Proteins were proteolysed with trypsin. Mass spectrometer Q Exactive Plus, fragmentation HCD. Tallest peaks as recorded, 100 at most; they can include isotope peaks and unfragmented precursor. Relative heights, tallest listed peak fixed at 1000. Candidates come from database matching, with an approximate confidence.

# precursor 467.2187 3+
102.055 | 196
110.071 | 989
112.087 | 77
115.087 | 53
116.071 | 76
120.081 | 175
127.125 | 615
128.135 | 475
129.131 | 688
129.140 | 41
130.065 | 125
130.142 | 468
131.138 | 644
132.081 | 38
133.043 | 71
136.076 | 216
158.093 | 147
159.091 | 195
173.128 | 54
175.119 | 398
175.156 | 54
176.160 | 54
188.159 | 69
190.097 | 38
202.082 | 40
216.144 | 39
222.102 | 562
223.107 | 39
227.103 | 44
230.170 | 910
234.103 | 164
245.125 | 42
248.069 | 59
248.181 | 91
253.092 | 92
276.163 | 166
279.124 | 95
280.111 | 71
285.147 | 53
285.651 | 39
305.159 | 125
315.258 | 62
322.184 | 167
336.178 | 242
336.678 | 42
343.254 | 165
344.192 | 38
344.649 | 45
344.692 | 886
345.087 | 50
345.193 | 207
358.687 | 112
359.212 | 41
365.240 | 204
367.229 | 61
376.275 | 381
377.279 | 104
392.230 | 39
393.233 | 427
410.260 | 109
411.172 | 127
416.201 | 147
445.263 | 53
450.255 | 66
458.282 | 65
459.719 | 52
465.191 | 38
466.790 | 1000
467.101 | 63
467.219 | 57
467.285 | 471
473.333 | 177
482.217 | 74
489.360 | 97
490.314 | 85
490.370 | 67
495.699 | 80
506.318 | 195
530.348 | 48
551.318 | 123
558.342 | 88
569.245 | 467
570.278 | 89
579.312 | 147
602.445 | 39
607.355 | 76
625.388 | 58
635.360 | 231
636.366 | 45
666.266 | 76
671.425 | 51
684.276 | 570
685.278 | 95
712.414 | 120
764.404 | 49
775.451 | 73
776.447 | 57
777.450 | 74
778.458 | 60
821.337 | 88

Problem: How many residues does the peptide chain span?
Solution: It contains 8 residues.

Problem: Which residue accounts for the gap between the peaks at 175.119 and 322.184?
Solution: They sit 147.065 apart, and that matches phenylalanine (F) (residue mass 147.068).

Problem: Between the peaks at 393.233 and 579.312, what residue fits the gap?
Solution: The step is 186.079; tryptophan (W) has residue mass 186.079 and matches it.

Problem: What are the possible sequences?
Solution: (tmt)-YWHDSC(cam)FR - 99%

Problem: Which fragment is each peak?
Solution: 110.071 immonium H | 112.087 immonium R-17 | 120.081 immonium F | 127.125 tag reporter | 128.135 tag reporter | 129.131 tag reporter | 129.140 tag reporter | 130.142 tag reporter | 131.138 tag reporter | 133.043 immonium C(cam) | 136.076 immonium Y | 158.093 y1-17 | 159.091 immonium W | 175.119 y1 | 230.170 cleaved tag | 248.069 int SC(cam) | 253.092 int HD | 305.159 y2-17 | 322.184 y2 | 358.687 b3(2+) | 365.240 a1 | 393.233 b1 | 411.172 y6(2+) | 416.201 b4(2+) | 459.719 b5(2+) | 465.191 y3-17 | 467.219 prec(3+) | 482.217 y3 | 495.699 y7-17(2+) | 551.318 a2 | 569.245 y4 | 579.312 b2 | 666.266 y5-18 | 684.276 y5 | 685.278 y5 13C | 821.337 y6

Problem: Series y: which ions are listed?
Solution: y1, y2, y3, y4, y5 and y6.

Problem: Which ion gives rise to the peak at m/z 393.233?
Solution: That peak, m/z 393.233, is b1: the first residue (Y), charge 1+.